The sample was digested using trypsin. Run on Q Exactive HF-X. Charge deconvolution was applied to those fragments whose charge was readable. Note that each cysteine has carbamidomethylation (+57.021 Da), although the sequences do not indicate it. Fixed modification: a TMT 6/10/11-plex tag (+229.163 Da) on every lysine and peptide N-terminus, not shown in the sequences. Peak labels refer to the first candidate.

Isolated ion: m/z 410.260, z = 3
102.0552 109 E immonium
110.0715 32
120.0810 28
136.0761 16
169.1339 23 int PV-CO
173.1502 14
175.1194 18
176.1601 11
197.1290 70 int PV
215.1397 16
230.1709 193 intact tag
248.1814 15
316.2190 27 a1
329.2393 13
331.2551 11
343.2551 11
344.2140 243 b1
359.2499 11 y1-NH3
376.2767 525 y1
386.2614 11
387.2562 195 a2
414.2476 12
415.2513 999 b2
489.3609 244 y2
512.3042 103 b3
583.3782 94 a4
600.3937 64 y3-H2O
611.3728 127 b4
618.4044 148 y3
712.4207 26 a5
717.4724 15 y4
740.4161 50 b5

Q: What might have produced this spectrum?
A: NAPVELK (very high, 99%)

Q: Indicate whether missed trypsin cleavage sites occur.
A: No missed cleavages.

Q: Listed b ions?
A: b1, b2, b3, b4 and b5.